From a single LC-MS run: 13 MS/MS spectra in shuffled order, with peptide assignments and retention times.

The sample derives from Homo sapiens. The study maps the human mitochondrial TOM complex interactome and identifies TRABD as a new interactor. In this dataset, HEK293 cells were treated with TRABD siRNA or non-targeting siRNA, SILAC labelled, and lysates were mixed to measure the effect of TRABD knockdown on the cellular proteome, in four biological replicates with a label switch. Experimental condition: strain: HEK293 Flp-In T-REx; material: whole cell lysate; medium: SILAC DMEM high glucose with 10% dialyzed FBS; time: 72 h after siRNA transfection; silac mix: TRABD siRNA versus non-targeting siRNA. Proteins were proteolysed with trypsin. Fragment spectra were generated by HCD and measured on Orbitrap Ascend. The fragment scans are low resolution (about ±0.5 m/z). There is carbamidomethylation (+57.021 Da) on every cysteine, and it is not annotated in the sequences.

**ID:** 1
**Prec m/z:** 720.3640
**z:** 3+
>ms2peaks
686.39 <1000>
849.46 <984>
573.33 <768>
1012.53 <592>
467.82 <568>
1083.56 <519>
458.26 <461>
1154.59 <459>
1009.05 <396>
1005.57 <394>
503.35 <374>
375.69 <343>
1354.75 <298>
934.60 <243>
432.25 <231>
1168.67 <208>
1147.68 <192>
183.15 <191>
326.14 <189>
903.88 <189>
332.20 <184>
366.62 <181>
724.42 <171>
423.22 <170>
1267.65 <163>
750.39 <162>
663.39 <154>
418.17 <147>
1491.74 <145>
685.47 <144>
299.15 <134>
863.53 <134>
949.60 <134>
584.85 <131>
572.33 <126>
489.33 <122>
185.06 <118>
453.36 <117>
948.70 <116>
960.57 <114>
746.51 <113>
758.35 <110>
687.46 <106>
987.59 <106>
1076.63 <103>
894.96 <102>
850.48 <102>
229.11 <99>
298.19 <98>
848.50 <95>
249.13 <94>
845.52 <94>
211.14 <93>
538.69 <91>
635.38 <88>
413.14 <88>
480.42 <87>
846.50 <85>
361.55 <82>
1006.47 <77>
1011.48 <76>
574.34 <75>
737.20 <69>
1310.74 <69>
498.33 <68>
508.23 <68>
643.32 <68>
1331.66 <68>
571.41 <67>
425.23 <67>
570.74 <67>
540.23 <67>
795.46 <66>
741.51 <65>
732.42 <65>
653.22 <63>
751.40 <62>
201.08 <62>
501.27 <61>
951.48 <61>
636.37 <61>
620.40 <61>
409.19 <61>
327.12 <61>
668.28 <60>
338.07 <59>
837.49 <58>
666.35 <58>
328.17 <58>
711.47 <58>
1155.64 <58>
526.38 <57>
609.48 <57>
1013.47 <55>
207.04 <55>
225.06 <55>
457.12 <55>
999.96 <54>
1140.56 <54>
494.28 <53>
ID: AAPLDSIHSLAAYYIDCIR[Label:13C(6)15N(4)]
Confidence: secure
What each peak is: 185.06 [y1], 298.19 [y2], 458.26 [y3], 573.33 [y4], 686.39 [y5], 849.46 [y6], 425.23 [y6^2], 1012.53 [y7], 1083.56 [y8], 1154.59 [y9], 1267.65 [y10], 1354.75 [y11], 1491.74 [y12], 746.51 [y12^2], 903.88 [y15^2], 960.57 [y16^2], 1009.05 [y17^2], 1005.57 [b10], 503.35 [b10^2], 1076.63 [b11], 538.69 [b11^2], 1147.68 [b12], 1310.74 [b13], 837.49 [y14-H2O^2], 894.96 [y15-H2O^2], 951.48 [y16-H2O^2], 987.59 [b10-H2O], 494.28 [b10-H2O^2], 687.46 [y5 isotope], 850.48 [y6 isotope], 1006.47 [b10 isotope], 1013.47 [y7 isotope], 1155.64 [y9 isotope]
Recorded at 70.2 min

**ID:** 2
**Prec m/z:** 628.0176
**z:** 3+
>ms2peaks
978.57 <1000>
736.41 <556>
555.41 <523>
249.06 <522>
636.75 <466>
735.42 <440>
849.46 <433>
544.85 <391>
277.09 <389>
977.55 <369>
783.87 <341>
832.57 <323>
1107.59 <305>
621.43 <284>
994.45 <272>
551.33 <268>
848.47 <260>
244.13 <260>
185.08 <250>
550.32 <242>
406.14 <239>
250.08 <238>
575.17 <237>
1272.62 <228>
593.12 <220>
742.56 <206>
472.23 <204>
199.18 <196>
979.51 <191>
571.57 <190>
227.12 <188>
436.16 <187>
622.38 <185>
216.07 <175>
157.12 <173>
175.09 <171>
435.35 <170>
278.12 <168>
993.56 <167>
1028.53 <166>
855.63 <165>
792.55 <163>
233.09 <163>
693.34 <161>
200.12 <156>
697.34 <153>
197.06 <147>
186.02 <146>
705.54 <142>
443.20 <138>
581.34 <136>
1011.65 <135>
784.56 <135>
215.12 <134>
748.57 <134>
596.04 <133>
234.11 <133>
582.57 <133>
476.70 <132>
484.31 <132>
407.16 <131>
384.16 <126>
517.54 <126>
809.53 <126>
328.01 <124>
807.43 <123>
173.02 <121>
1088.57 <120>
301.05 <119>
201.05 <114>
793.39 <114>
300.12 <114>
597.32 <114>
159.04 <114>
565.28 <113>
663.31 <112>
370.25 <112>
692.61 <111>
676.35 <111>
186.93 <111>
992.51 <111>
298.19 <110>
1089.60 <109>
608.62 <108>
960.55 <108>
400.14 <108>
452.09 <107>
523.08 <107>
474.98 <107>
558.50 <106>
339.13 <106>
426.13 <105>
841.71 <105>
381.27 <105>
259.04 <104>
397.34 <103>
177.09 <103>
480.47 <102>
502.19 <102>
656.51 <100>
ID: ALIAQLPSPAIDHEQLR[Label:13C(6)15N(4)]
Confidence: secure
What each peak is: 426.13 [y3], 555.41 [y4], 807.43 [y6], 1088.57 [y9], 544.85 [y9^2], 1272.62 [y11], 636.75 [y11^2], 693.34 [y12^2], 596.04 [b12^2], 157.12 [a2], 185.08 [y1 or b2], 298.19 [y2 or b3], 783.87 [b15-H2O^2 or y14-H2O^2], 849.46 [y15^2 or b16^2]
Recorded at 59.1 min

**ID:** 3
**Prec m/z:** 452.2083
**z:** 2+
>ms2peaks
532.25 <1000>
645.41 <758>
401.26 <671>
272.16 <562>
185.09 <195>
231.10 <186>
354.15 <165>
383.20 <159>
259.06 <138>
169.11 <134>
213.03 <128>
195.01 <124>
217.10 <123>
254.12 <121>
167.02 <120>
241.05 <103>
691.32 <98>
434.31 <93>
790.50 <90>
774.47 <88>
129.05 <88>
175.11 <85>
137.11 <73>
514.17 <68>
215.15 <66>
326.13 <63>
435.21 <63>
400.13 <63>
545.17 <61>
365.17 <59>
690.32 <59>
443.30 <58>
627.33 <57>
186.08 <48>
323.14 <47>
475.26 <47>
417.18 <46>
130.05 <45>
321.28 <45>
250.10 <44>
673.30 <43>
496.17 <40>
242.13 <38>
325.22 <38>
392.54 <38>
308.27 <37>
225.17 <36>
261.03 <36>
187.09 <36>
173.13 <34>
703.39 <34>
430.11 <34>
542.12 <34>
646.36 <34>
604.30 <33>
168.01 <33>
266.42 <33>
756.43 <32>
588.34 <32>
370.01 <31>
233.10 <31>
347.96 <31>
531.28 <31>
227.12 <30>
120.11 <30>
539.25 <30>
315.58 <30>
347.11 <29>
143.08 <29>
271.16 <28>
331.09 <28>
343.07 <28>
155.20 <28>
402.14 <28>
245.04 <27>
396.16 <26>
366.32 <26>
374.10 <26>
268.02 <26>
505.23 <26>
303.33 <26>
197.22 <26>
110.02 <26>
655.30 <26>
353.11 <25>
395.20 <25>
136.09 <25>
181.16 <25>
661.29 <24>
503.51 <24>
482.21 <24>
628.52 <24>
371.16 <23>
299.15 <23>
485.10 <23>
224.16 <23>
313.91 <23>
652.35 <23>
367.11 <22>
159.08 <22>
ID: EELMESR[Label:13C(6)15N(4)]
Confidence: secure
What each peak is: 185.09 [y1], 272.16 [y2], 401.26 [y3], 532.25 [y4], 645.41 [y5], 774.47 [y6], 259.06 [b2], 167.02 [y1-H2O], 254.12 [y2-H2O], 383.20 [y3-H2O], 627.33 [y5-H2O], 241.05 [b2-H2O], 354.15 [b3-H2O], 231.10 [a2], 691.32 [a6], 402.14 [y3 isotope], 628.52 [y5-H2O isotope], 646.36 [y5 isotope]
Recorded at 18.9 min

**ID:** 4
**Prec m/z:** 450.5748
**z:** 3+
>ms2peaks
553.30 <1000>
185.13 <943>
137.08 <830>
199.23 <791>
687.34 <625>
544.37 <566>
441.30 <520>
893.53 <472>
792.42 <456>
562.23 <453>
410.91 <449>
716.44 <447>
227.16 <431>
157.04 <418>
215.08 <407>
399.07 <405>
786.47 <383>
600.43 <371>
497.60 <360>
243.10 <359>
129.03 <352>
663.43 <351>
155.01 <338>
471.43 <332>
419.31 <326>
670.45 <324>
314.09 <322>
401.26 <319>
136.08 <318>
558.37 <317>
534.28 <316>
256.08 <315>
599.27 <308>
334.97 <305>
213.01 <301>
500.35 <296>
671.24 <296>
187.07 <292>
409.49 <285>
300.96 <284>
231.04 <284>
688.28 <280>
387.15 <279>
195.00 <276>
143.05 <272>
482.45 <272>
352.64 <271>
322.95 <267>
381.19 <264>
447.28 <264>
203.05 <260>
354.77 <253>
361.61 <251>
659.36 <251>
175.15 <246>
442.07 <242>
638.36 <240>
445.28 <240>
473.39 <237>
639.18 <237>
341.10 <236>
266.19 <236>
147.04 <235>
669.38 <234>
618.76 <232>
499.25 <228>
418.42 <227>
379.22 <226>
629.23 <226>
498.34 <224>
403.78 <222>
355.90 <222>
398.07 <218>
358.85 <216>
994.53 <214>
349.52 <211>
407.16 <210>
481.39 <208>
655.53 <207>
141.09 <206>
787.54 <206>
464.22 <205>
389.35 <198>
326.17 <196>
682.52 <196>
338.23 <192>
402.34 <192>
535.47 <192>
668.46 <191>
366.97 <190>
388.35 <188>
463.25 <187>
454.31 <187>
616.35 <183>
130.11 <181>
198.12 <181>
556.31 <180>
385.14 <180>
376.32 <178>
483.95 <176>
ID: LLETTEEDK[Label:13C(6)15N(2)]QK[Label:13C(6)15N(2)]
Confidence: secure
What each peak is: 155.01 [y1], 419.31 [y3], 663.43 [y5], 792.42 [y6], 893.53 [y7], 447.28 [y7^2], 994.53 [y8], 497.60 [y8^2], 562.23 [y9^2], 618.76 [y10^2], 227.16 [b2], 558.37 [b5], 687.34 [b6], 137.08 [y1-H2O], 266.19 [y2-NH3], 401.26 [y3-H2O], 338.23 [b3-H2O], 669.38 [b6-H2O], 199.23 [a2], 534.28 [y4 or b9^2], 688.28 [b6 isotope]
Recorded at 18.1 min

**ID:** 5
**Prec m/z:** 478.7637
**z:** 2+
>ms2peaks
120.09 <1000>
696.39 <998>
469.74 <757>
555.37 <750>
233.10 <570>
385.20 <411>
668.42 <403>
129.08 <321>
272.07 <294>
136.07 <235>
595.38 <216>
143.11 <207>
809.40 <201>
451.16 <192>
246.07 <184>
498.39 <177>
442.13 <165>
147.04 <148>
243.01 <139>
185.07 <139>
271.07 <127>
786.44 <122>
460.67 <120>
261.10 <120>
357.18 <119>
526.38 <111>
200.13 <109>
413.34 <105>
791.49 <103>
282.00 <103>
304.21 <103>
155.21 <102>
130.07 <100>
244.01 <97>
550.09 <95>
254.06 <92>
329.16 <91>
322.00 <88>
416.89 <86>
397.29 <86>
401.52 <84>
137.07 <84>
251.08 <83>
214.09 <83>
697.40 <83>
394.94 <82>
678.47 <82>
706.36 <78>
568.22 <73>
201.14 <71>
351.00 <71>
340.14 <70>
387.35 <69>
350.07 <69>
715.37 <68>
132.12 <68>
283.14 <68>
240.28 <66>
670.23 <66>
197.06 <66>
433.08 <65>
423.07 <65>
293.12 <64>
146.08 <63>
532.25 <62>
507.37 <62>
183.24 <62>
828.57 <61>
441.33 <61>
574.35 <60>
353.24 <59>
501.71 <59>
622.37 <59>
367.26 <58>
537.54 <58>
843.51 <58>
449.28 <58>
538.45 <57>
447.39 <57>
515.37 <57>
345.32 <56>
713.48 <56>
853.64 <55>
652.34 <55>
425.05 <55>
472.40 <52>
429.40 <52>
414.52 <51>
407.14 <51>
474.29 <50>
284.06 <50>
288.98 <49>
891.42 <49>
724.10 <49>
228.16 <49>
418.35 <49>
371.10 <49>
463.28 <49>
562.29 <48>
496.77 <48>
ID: QCLGLLSR[Label:13C(6)15N(4)]
Confidence: secure
What each peak is: 185.07 [y1], 385.20 [y3], 498.39 [y4], 555.37 [y5], 668.42 [y6], 288.98 [b2], 367.26 [y3-H2O], 271.07 [b2-H2O], 442.13 [b4-NH3], 261.10 [a2], 272.07 [b2-NH3 or y2], 469.74 [prec-H2O^2]
Recorded at 38.3 min

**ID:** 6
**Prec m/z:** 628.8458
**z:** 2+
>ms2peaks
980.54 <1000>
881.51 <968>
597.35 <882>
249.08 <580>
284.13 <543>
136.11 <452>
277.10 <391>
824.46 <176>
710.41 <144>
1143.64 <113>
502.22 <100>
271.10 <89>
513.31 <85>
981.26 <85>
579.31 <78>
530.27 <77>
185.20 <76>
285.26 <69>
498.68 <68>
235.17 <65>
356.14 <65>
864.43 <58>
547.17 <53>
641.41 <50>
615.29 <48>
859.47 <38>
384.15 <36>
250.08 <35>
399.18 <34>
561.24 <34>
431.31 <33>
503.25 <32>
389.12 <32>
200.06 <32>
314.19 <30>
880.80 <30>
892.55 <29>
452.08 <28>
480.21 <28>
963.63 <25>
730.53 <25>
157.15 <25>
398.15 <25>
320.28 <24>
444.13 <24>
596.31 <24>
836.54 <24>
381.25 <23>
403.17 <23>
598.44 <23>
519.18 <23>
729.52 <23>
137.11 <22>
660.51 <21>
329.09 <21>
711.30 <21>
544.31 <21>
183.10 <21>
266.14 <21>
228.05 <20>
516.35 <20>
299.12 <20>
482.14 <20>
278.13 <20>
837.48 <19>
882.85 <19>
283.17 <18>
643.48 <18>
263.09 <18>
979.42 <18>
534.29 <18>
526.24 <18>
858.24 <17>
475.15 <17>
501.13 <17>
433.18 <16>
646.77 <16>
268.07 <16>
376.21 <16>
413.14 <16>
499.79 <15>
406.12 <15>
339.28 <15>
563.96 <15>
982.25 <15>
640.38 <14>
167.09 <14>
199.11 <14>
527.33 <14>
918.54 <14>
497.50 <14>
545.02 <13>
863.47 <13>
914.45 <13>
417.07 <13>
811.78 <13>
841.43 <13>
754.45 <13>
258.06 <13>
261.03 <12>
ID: IYVGNLPTDVR[Label:13C(6)15N(4)]
Confidence: secure
What each peak is: 185.20 [y1], 284.13 [y2], 399.18 [y3], 597.35 [y5], 710.41 [y6], 824.46 [y7], 881.51 [y8], 980.54 [y9], 1143.64 [y10], 277.10 [b2], 660.51 [b6], 266.14 [y2-H2O], 381.25 [y3-H2O], 579.31 [y5-H2O], 864.43 [y8-NH3], 530.27 [b5-NH3], 249.08 [a2], 136.11 [imm(Y)], 598.44 [y5 isotope], 711.30 [y6 isotope]
Recorded at 48.6 min

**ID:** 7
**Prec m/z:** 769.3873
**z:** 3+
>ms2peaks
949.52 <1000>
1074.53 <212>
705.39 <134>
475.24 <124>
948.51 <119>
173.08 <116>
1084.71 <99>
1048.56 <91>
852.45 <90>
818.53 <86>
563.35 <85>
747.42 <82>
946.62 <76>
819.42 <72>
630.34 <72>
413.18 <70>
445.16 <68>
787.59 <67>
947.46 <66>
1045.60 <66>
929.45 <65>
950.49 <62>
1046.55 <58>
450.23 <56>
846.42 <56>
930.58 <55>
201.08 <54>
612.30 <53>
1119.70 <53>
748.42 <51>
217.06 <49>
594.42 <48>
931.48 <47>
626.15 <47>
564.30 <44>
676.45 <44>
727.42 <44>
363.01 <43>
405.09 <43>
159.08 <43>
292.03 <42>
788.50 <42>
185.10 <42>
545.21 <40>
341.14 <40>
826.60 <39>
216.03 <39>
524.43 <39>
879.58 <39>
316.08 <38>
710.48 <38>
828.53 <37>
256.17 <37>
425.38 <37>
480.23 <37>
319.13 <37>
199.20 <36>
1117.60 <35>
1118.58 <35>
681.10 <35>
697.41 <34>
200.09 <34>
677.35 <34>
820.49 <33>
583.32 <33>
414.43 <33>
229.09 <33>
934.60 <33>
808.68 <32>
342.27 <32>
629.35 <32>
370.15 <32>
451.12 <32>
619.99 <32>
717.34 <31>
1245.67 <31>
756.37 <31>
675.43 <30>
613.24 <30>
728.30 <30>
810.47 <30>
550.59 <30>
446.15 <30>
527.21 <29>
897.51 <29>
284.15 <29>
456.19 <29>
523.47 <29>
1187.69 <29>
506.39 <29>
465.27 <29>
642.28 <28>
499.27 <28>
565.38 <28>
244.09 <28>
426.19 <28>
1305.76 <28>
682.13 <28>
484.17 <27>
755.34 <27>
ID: WTQTLSELDLAVPFCVNFR[Label:13C(6)15N(4)]
Confidence: secure
What each peak is: 185.10 [y1], 705.39 [y5], 852.45 [y6], 949.52 [y7], 475.24 [y7^2], 1048.56 [y8], 630.34 [b5], 717.34 [b6], 846.42 [b7], 1074.53 [b9], 1187.69 [b10], 499.27 [b4-H2O], 612.30 [b5-H2O], 818.53 [a7], 950.49 [y7 isotope]
Recorded at 71.6 min

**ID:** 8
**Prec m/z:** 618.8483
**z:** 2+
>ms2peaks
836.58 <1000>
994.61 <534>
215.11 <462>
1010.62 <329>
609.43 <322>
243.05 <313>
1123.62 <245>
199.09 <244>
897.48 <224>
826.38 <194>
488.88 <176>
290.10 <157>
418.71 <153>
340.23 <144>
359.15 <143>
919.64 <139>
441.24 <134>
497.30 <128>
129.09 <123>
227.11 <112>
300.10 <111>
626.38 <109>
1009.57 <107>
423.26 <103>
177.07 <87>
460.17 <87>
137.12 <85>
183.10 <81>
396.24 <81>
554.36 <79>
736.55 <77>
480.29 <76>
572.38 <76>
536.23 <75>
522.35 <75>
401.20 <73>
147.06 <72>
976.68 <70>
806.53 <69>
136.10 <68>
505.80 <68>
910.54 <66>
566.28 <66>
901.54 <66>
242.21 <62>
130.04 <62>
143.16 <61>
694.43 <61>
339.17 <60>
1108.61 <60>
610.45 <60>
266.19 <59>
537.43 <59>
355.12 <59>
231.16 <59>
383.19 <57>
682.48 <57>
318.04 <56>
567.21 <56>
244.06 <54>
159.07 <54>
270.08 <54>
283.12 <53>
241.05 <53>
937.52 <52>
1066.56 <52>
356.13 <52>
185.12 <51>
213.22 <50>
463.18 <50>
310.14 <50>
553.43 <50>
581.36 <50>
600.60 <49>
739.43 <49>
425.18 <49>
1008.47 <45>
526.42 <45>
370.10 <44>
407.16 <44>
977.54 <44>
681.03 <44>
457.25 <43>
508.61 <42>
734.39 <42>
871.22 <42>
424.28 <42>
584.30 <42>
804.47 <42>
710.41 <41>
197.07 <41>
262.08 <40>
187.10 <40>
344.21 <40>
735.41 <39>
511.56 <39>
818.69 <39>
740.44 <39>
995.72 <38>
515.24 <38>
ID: IEGTPLETIQK[Label:13C(6)15N(2)]
Confidence: secure
What each peak is: 396.24 [y3], 497.30 [y4], 626.38 [y5], 739.43 [y6], 836.58 [y7], 418.71 [y7^2], 937.52 [y8], 994.61 [y9], 1123.62 [y10], 243.05 [b2], 300.10 [b3], 401.20 [b4], 137.12 [y1-H2O], 266.19 [y2-NH3], 919.64 [y8-H2O], 488.88 [y9-H2O^2], 383.19 [b4-H2O], 215.11 [a2], 995.72 [y9 isotope]
Recorded at 40.0 min

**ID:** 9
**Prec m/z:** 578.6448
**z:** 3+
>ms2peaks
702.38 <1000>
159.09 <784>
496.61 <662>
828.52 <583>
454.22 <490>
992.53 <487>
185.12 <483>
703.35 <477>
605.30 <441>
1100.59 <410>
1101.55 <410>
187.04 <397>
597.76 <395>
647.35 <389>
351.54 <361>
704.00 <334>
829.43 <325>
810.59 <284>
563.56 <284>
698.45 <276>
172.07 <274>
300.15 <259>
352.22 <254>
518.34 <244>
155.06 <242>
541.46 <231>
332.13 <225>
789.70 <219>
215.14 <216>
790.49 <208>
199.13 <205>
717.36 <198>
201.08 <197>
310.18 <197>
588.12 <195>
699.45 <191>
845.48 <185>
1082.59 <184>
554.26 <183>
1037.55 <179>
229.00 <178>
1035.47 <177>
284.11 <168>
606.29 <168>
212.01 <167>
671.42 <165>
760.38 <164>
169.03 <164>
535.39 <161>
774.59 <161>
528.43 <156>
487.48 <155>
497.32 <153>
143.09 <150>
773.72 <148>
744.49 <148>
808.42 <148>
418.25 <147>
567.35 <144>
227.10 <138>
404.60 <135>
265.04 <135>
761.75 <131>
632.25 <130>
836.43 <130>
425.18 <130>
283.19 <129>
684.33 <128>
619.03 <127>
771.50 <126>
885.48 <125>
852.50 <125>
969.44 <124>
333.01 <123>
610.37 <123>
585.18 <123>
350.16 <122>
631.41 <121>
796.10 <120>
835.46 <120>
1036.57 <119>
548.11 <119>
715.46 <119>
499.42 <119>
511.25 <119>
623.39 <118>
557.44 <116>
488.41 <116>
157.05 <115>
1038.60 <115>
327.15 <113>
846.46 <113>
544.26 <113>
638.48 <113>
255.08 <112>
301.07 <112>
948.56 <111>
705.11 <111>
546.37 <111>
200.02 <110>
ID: LTIIVSDPSHCNVLR[Label:13C(6)15N(4)]
Confidence: secure
What each peak is: 185.12 [y1], 511.25 [y4], 671.42 [y5], 808.42 [y6], 992.53 [y8], 496.61 [y8^2], 554.26 [y9^2], 597.76 [y10^2], 647.35 [y11^2], 704.00 [y12^2], 760.38 [y13^2], 215.14 [b2], 310.18 [b3-H2O], 187.04 [a2], 300.15 [a3]
Recorded at 53.4 min

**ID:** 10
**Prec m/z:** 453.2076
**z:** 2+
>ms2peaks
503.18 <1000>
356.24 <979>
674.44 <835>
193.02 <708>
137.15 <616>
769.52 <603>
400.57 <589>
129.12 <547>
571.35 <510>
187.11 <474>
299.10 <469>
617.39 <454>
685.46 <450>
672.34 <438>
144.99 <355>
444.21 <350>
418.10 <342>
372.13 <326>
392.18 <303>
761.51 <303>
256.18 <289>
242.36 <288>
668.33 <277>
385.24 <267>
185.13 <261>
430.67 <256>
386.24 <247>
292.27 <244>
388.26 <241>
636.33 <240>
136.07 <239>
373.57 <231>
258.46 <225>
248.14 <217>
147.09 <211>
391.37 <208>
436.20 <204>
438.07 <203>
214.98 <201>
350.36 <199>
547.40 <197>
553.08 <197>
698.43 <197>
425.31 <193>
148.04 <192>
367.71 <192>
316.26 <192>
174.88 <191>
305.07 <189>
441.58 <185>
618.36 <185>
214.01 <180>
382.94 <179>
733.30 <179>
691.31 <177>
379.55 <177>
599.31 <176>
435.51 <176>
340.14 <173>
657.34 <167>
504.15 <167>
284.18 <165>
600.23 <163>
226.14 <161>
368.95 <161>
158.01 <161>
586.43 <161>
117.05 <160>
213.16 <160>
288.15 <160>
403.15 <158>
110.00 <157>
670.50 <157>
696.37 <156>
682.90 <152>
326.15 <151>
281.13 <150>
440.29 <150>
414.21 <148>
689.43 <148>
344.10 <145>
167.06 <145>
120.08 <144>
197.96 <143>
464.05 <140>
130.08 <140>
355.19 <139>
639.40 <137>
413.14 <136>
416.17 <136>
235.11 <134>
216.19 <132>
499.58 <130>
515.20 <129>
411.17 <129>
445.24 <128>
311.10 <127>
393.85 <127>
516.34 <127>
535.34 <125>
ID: SGSGNFGGGR[Label:13C(6)15N(4)]
Confidence: secure
What each peak is: 185.13 [y1], 242.36 [y2], 299.10 [y3], 356.24 [y4], 503.18 [y5], 617.39 [y6], 674.44 [y7], 761.51 [y8], 144.99 [b2], 403.15 [b5], 385.24 [b5-H2O], 117.05 [a2], 444.21 [prec-H2O^2], 120.08 [imm(F)], 504.15 [y5 isotope], 618.36 [y6 isotope]
Recorded at 12.3 min

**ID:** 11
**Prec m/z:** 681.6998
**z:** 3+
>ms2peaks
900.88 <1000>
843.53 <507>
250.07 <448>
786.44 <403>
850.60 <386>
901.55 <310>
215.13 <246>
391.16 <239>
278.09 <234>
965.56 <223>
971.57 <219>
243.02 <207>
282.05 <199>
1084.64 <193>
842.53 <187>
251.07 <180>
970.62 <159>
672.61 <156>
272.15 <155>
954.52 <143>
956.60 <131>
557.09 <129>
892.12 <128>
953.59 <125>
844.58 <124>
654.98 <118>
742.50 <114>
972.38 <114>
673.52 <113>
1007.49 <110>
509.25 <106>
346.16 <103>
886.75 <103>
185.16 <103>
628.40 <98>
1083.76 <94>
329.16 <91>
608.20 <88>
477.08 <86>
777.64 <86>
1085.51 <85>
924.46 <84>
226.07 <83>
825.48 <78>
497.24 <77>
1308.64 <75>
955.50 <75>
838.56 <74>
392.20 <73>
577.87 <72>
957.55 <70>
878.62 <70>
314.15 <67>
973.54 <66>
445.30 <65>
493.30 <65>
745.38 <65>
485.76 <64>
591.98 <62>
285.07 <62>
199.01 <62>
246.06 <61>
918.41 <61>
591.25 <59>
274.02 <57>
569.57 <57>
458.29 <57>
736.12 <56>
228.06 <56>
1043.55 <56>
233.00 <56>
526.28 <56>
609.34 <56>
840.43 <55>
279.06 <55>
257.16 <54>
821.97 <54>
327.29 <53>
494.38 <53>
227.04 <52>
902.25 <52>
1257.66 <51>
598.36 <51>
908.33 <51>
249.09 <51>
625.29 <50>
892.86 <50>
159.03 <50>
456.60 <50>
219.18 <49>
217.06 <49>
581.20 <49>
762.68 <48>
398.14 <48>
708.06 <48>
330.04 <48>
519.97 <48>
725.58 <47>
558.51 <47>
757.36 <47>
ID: LETGAPR[Label:13C(6)15N(4)]PPATVTNAVSWR[Label:13C(6)15N(4)]
Confidence: secure
What each peak is: 185.16 [y1], 458.29 [y3], 557.09 [y4], 628.40 [y5], 742.50 [y6], 843.53 [y7], 1043.55 [y9], 1308.64 [y12], 654.98 [y12^2], 786.44 [y14^2], 821.97 [y15^2], 850.60 [y16^2], 900.88 [y17^2], 965.56 [y18^2], 243.02 [b2], 924.46 [y8-H2O], 892.12 [y17-H2O^2], 956.60 [y18-H2O^2], 215.13 [a2], 159.03 [imm(W)], 844.58 [y7 isotope]
Recorded at 52.4 min

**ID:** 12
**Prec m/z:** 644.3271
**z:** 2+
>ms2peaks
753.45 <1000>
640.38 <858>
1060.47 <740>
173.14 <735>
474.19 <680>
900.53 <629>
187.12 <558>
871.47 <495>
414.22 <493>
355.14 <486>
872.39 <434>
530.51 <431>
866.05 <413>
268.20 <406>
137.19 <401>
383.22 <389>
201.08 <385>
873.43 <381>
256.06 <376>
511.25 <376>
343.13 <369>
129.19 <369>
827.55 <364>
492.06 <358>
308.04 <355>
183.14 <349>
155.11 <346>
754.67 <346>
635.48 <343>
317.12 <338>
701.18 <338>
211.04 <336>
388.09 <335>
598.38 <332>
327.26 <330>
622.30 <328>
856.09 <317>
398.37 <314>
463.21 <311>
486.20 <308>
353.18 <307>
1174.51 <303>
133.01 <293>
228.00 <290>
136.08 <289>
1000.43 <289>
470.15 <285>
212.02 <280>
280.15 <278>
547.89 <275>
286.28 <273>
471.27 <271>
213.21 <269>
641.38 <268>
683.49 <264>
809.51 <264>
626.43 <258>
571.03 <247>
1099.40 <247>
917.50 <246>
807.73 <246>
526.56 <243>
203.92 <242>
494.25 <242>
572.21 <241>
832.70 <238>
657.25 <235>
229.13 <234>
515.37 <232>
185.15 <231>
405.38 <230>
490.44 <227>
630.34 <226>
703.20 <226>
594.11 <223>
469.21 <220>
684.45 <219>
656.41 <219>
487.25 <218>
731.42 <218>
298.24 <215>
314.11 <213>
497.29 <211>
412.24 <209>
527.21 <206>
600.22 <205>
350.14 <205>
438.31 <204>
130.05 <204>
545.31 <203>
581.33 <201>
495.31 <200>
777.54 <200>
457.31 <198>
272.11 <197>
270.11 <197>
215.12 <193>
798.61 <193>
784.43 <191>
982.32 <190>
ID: LNCFLEQDLK[Label:13C(6)15N(2)]
Confidence: secure
What each peak is: 155.11 [y1], 268.20 [y2], 383.22 [y3], 511.25 [y4], 640.38 [y5], 753.45 [y6], 900.53 [y7], 1060.47 [y8], 1174.51 [y9], 228.00 [b2], 388.09 [b3], 494.25 [y4-NH3], 630.34 [b5-H2O], 635.48 [prec-H2O^2], 641.38 [y5 isotope]
Recorded at 49.6 min

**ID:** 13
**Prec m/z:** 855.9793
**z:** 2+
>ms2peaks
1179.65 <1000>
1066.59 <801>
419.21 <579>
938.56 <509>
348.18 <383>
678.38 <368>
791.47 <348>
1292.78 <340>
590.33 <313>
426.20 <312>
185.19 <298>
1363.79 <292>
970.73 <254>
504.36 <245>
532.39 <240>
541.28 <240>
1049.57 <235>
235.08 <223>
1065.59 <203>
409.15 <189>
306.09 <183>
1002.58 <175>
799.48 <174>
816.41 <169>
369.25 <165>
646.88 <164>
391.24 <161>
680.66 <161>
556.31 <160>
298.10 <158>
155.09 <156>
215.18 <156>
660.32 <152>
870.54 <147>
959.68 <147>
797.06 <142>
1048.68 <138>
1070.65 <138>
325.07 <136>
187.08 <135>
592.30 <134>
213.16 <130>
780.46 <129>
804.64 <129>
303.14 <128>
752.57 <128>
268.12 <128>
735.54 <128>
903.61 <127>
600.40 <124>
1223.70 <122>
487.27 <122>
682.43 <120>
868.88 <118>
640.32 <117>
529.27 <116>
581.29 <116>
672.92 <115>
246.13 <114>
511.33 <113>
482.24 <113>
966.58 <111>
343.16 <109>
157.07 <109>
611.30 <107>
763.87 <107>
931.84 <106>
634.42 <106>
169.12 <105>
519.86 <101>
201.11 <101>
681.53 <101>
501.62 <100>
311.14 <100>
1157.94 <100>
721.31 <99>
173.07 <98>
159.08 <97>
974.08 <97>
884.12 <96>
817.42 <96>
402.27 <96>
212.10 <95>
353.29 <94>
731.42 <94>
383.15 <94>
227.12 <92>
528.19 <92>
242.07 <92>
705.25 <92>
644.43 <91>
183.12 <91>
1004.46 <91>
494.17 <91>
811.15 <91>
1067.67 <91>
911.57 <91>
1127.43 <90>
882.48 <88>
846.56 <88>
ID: LAYAIIQFLHDQLR[Label:13C(6)15N(4)]
Confidence: secure
What each peak is: 298.10 [y2], 426.20 [y3], 541.28 [y4], 678.38 [y5], 791.47 [y6], 938.56 [y7], 1066.59 [y8], 1179.65 [y9], 590.33 [y9^2], 1292.78 [y10], 646.88 [y10^2], 1363.79 [y11], 682.43 [y11^2], 799.48 [y13^2], 348.18 [b3], 419.21 [b4], 532.39 [b5], 660.32 [y5-H2O], 1049.57 [y8-NH3], 157.07 [a2], 391.24 [a4], 504.36 [a5], 185.19 [y1 or b2], 1067.67 [y8 isotope]
Recorded at 70.3 min